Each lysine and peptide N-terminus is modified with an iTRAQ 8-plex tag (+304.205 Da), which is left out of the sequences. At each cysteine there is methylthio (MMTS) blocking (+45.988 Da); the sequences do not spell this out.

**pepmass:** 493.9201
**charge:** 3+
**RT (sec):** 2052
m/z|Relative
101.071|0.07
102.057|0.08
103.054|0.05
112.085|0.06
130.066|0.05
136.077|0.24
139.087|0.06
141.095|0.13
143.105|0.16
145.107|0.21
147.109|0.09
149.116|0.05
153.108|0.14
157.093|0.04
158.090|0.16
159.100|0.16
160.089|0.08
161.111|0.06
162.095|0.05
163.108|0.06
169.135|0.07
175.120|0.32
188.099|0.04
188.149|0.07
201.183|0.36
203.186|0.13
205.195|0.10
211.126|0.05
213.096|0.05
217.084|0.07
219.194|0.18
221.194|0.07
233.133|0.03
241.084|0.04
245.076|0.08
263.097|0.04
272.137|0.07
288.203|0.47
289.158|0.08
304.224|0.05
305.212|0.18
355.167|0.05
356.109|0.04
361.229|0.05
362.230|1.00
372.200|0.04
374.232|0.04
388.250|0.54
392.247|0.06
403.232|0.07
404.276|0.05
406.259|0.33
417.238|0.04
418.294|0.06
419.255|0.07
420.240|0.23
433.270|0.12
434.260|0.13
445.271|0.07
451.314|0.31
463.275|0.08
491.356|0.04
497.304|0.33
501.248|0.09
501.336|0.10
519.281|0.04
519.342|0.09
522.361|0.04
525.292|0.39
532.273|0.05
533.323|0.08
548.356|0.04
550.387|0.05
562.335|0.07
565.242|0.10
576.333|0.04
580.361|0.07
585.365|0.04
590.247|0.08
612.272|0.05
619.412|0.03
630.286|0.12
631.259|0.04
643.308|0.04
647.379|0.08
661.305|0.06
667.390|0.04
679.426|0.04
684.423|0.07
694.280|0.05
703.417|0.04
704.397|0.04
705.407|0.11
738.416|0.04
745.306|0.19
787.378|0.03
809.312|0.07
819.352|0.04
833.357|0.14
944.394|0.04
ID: TIQGDEEDLR
Match probability: 90%
Modified residues: only the fixed ones
Theoretical neutral mass: 1478.7520 Da
Precursor error: -9.1 ppm
Explained intensity: 21%
Backbone bonds with an ion: 8 of 9
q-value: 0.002
Stretches of unproven order: G4-D5
Marked peaks: y1 175.120, y2 288.203, y3 403.232, y4 532.273, y5 661.305, y7 833.357, b1 406.259, b2 519.342, y1-NH3 158.090, y5-H2O 643.308, y8-NH3 944.394, b2-H2O 501.336, a2 491.356, a3 619.412, immonium Q 101.071, immonium R-NH3 112.085, tag ion 305.212

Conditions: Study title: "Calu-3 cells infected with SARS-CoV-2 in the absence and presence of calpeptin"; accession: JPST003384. The sample was prepared from Homo sapiens. Sample conditions: strain: Calu-3; material: cells. Proteolysis: trypsin. Spectra from TripleTOF 5600.